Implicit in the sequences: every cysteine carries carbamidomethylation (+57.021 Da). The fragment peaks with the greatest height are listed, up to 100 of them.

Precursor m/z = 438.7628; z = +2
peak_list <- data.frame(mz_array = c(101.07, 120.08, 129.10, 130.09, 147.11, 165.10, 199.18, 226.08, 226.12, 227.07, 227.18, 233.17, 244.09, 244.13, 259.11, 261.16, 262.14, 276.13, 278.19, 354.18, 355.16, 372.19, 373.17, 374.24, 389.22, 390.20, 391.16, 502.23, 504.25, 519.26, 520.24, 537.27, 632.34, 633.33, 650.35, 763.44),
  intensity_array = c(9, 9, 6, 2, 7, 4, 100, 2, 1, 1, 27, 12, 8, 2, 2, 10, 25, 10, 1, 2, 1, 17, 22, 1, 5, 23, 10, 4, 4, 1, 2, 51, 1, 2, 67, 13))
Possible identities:
- LIIFQDK, probability 0.99
Modifications: none
Molecular formula: C42H69N9O11
Calculated monoisotopic mass: 875.5117 Da
Share of listed intensity explained: 96%
Bond coverage: 6 of 6
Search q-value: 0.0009
Neutral mass: 875.511 Da
Peptide ends: one end was not made by the enzyme
Order not shown by the fragments: none
Fragment ions:
m/z 147.11: y1 +K
m/z 262.14: y2 +D
m/z 390.20: y3 +Q
m/z 537.27: y4 +F
m/z 650.35: y5 +I
m/z 763.44: y6 +I
m/z 227.18: b2 +LI
m/z 129.10: y1-H2O
m/z 130.09: y1-NH3
m/z 244.13: y2-H2O
m/z 372.19: y3-H2O
m/z 373.17: y3-NH3
m/z 519.26: y4-H2O
m/z 520.24: y4-NH3
m/z 632.34: y5-H2O
m/z 633.33: y5-NH3
m/z 199.18: a2
m/z 233.17: int. IF-CO
m/z 244.09: int. QD
m/z 261.16: int. IF
m/z 276.13: int. FQ
m/z 374.24: int. IIF
m/z 389.22: int. IFQ
m/z 391.16: int. FQD
m/z 504.25: int. IFQD
m/z 101.07: immonium Q
m/z 120.08: immonium F

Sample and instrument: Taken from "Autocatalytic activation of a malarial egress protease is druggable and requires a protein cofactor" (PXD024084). Sample from Plasmodium falciparum 3D7. Experimental condition: material: schizonts (in human erythrocytes); extract: anti-HA immunoprecipitate, SDS-PAGE gel band; fraction: gel band J. Proteolysis: trypsin. Instrument and fragmentation method: Orbitrap Fusion Lumos, HCD.